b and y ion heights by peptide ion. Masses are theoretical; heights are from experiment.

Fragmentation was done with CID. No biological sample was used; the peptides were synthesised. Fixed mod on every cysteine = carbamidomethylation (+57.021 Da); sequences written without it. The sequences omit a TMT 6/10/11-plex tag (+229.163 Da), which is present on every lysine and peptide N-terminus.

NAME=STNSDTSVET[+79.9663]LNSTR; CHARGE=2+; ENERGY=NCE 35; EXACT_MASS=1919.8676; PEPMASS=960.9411
# m/e,INTENSITY,label
1746.763,2.0,b(14)
1604.680,2.0,y(14)
1558.683,8.0,b(12)
1503.632,3.0,y(13)
1444.641,2.0,b(11)
1389.589,4.0,y(12)
1302.557,3.0,y(11)
1187.530,38.0,y(10)
1150.542,33.0,b(9)
1086.483,7.0,y(9)
1021.500,19.0,b(8)
999.451,4.0,y(8)
922.432,21.0,b(7)
900.382,8.0,y(7)
835.399,16.0,b(6)
802.844,11.0,y(14)^2
771.340,11.0,y(6)
752.320,4.0,y(13)^2
734.352,100.0,b(5)
695.298,1.0,y(12)^2
651.782,2.0,y(11)^2
619.325,5.0,b(4)
594.269,2.0,y(10)^2
590.326,53.0,y(5)
543.745,1.0,y(9)^2
532.293,6.0,b(3)
477.242,20.0,y(4)
418.250,3.0,b(2)
363.199,8.0,y(3)
317.202,4.0,b(1)
276.167,1.0,y(2)

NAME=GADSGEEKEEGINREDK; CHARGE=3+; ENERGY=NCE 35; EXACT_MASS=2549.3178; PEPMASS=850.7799
# m/e,INTENSITY,label
1490.738,15.0,b(10)
1361.695,10.0,b(9)
1318.680,2.0,y(9)
1232.652,1.0,b(8)
1189.637,26.0,y(8)
1132.574,5.0,y(16)^2
1097.055,14.0,y(15)^2
1088.032,100.0,b(16)^2
1060.595,13.0,y(7)
1039.542,76.0,y(14)^2
1030.518,25.0,b(15)^2
1003.573,2.0,y(6)
996.026,9.0,y(13)^2
965.997,4.0,b(14)^2
902.994,28.0,y(11)^2
890.489,2.0,y(5)
887.947,7.0,b(13)^2
875.394,15.0,b(7)
838.473,31.0,y(10)^2
830.925,63.0,b(12)^2
776.446,5.0,y(4)
774.383,12.0,b(11)^2
746.352,31.0,b(6)
681.351,10.0,b(9)^2
659.844,3.0,y(9)^2
620.345,6.0,y(3)
617.309,7.0,b(5)
595.322,27.0,y(8)^2
560.288,3.0,b(4)
530.801,50.0,y(7)^2
502.290,1.0,y(6)^2
491.303,9.0,y(2)
473.256,57.0,b(3)
445.748,2.0,y(5)^2
388.727,2.0,y(4)^2
376.276,58.0,y(1)
358.229,4.0,b(2)
287.192,3.0,b(1)

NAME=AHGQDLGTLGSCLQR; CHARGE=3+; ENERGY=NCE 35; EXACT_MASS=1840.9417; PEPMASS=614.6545
# m/e,INTENSITY,label
1104.583,2.0,y(10)
1009.526,3.0,b(8)
991.499,19.0,y(9)
934.477,8.0,y(8)
908.479,4.0,b(7)
851.457,6.0,b(6)
834.422,35.0,b(14)^2
833.430,20.0,y(7)
771.378,8.0,y(14)^2
770.393,5.0,b(13)^2
738.373,6.0,b(5)
720.346,99.0,y(6)
713.851,7.0,b(12)^2
702.849,5.0,y(13)^2
663.324,20.0,y(5)
633.836,11.0,b(11)^2
623.346,3.0,b(4)
610.309,1.0,y(11)^2
590.320,28.0,b(10)^2
576.292,15.0,y(4)
561.809,40.0,b(9)^2
552.795,100.0,y(10)^2
505.267,35.0,b(8)^2
496.253,87.0,y(9)^2
495.288,3.0,b(3)
467.742,4.0,y(8)^2
454.743,22.0,b(7)^2
438.266,6.0,b(2)
426.232,43.0,b(6)^2
417.219,10.0,y(7)^2
416.262,5.0,y(3)
369.690,54.0,b(5)^2
360.677,1.0,y(6)^2
312.177,5.0,b(4)^2
303.178,6.0,y(2)
301.207,2.0,b(1)
175.119,1.0,y(1)

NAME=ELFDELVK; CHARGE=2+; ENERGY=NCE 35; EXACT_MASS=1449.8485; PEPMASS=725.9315
# m/e,INTENSITY,label
1092.650,81.0,y(7)
1075.587,100.0,b(7)
979.566,33.0,y(6)
976.519,52.0,b(6)
863.435,36.0,b(5)
832.498,33.0,y(5)
734.392,85.0,b(4)
619.365,52.0,b(3)
588.428,39.0,y(3)
490.287,3.0,y(6)^2
475.344,31.0,y(2)
472.297,35.0,b(2)
376.276,94.0,y(1)
359.213,67.0,b(1)

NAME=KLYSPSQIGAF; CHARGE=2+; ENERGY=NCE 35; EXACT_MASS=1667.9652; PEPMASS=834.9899
# m/e,INTENSITY,label
1262.751,6.0,b(7)
1134.692,3.0,b(6)
950.608,15.0,b(4)
863.576,9.0,b(3)
806.404,4.0,y(8)
752.450,100.0,b(10)^2
719.372,7.0,y(7)
716.932,36.0,b(9)^2
700.512,4.0,b(2)
688.421,39.0,b(8)^2
631.879,74.0,b(7)^2
587.428,5.0,b(1)
567.850,4.0,b(6)^2

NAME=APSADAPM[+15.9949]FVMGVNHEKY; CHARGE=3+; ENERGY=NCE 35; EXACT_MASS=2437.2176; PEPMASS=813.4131
# m/e,INTENSITY,label
1206.614,37.5,y(8)
1133.550,12.5,b(9)
1075.573,50.0,y(7)
1069.516,62.5,y(17)^2
986.481,25.0,b(8)
950.450,25.0,b(16)^2
919.484,62.5,y(5)
885.929,37.5,b(15)^2
884.442,50.0,y(13)^2
848.923,25.0,y(12)^2
805.441,25.0,y(4)
742.393,100.0,b(6)
671.356,75.0,b(5)
668.382,50.0,y(3)
653.345,12.5,y(9)^2
603.811,25.0,y(8)^2
539.339,50.0,y(2)
538.290,25.0,y(7)^2
460.245,12.5,y(5)^2
301.207,25.0,b(1)

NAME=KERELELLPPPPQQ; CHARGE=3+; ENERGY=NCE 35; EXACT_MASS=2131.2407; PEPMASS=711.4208
# m/e,INTENSITY,label
993.593,25.0,b(13)^2
881.037,9.0,b(11)^2
832.511,15.0,b(10)^2
783.985,11.0,b(9)^2
735.458,100.0,b(8)^2
678.916,7.0,b(7)^2
663.346,35.0,y(6)
622.374,3.0,b(6)^2
587.428,5.0,b(1)
566.293,5.0,y(5)
469.241,6.0,y(4)
372.188,2.0,y(3)

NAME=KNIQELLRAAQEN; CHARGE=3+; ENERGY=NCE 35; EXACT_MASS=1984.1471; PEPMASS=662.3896
# m/e,INTENSITY,label
1398.734,2.4,y(12)
1284.691,2.4,y(11)
1171.607,9.8,y(10)
1043.548,12.2,y(9)
927.054,48.8,b(12)^2
914.505,85.4,y(8)
862.533,61.0,b(11)^2
814.555,4.9,b(3)
801.421,12.2,y(7)
798.503,48.8,b(10)^2
762.985,17.1,b(9)^2
727.466,26.8,b(8)^2
701.471,4.9,b(2)
688.337,7.3,y(6)
649.416,24.4,b(7)^2
642.849,7.3,y(11)^2
592.874,70.8,b(6)^2
587.428,7.3,b(1)
586.307,4.9,y(10)^2
536.332,100.0,b(5)^2
522.278,19.5,y(9)^2
471.810,39.0,b(4)^2
457.756,14.6,y(8)^2
407.781,39.0,b(3)^2
351.239,31.7,b(2)^2
294.218,9.8,b(1)^2

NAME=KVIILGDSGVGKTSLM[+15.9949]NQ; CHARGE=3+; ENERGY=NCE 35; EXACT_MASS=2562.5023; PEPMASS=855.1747
# m/e,INTENSITY,label
1651.852,2.1,y(14)
1538.768,6.4,y(13)
1440.919,6.4,b(10)
1366.720,19.2,y(11)
1341.851,4.3,b(9)
1284.829,6.4,b(8)
1279.688,6.4,y(10)
1222.666,4.3,y(9)
1209.224,23.4,b(17)^2
1197.797,12.8,b(7)
1152.202,53.2,b(16)^2
1123.598,42.5,y(8)
1082.770,6.4,b(6)
1078.685,74.5,b(15)^2
1066.576,8.5,y(7)
1025.749,12.8,b(5)
1022.143,36.2,b(14)^2
978.627,46.8,b(13)^2
928.103,95.8,b(12)^2
912.665,14.9,b(4)
826.430,8.5,y(14)^2
799.581,8.5,b(3)
769.888,6.4,y(13)^2
749.474,23.4,b(11)^2
741.377,4.3,y(12)^2
720.963,100.0,b(10)^2
709.319,12.8,y(6)
686.497,6.4,b(2)
683.864,2.1,y(11)^2
671.429,55.3,b(9)^2
642.918,21.3,b(8)^2
640.348,6.4,y(10)^2
611.837,4.3,y(9)^2
608.271,6.4,y(5)
599.402,89.4,b(7)^2
587.428,4.3,b(1)
562.303,4.3,y(8)^2
541.889,10.6,b(6)^2
521.239,4.3,y(4)
513.378,38.3,b(5)^2
456.836,31.9,b(4)^2
408.155,6.4,y(3)
400.294,21.3,b(3)^2
343.752,10.6,b(2)^2
294.218,2.1,b(1)^2
261.119,4.3,y(2)

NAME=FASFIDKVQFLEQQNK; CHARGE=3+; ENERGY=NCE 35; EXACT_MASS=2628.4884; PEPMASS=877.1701
# m/e,INTENSITY,label
1884.067,3.0,b(12)
1755.025,2.0,b(11)
1720.016,1.0,y(10)
1641.940,1.0,b(10)
1494.872,4.0,b(9)
1366.813,6.0,b(8)
1362.758,8.0,y(9)
1267.745,2.0,b(7)
1263.689,21.0,y(8)
1135.631,29.0,y(7)
1127.136,48.0,y(15)^2
1091.617,33.0,y(14)^2
1070.596,16.0,b(14)^2
1048.101,15.0,y(13)^2
1006.567,16.0,b(13)^2
988.562,28.0,y(6)
974.567,15.0,y(12)^2
942.537,40.0,b(12)^2
918.025,15.0,y(11)^2
910.487,100.0,b(6)
878.016,1.0,b(11)^2
860.512,81.0,y(10)^2
821.474,52.0,b(10)^2
795.460,14.0,b(5)
747.940,62.0,b(9)^2
746.436,39.0,y(4)
683.910,55.0,b(8)^2
682.376,11.0,b(4)
681.883,2.0,y(9)^2
634.376,33.0,b(7)^2
618.377,23.0,y(3)
568.319,2.0,y(7)^2
535.308,7.0,b(3)
490.319,19.0,y(2)
448.276,11.0,b(2)
377.239,14.0,b(1)
376.276,17.0,y(1)

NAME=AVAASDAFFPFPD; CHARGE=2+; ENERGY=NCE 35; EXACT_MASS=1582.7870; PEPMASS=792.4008
# m/e,INTENSITY,label
1353.704,27.0,b(11)
1109.583,100.0,b(9)
962.514,27.0,b(8)
955.420,1.0,y(8)
815.446,3.0,b(7)
769.356,11.0,y(6)
744.409,5.0,b(6)
629.382,2.0,b(5)
622.287,20.0,y(5)
542.350,2.0,b(4)
475.219,39.0,y(4)
378.166,2.0,y(3)
231.098,13.0,y(2)

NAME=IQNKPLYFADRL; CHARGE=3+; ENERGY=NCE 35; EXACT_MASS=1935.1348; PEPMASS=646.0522
# m/e,INTENSITY,label
994.536,13.0,y(8)
942.614,1.0,b(4)
897.483,1.0,y(7)
824.977,100.0,b(10)^2
797.451,22.0,y(11)^2
784.399,6.0,y(6)
767.463,7.0,b(9)^2
733.422,6.0,y(10)^2
731.945,17.0,b(8)^2
676.400,4.0,y(9)^2
658.411,19.0,b(7)^2
621.336,4.0,y(5)
585.356,3.0,b(3)
576.879,21.0,b(6)^2
520.337,2.0,b(5)^2
474.267,2.0,y(4)
471.313,24.0,b(2)
343.254,5.0,b(1)
288.203,18.0,y(2)

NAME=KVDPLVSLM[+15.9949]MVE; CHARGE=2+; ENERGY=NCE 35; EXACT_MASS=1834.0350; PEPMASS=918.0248
# m/e,INTENSITY,label
1457.880,1.0,b(9)
1310.845,12.0,b(8)
1197.761,7.0,b(7)
1110.729,35.0,b(6)
1034.526,28.0,y(9)
1011.660,8.0,b(5)
844.498,100.0,b(11)^2
824.389,3.0,y(7)
801.523,80.0,b(3)
794.964,85.0,b(10)^2
729.444,44.0,b(9)^2
725.321,5.0,y(6)
686.497,6.0,b(2)
655.926,33.0,b(8)^2
638.289,7.0,y(5)
599.384,16.0,b(7)^2
587.428,5.0,b(1)
555.868,14.0,b(6)^2
525.205,3.0,y(4)
378.169,3.0,y(3)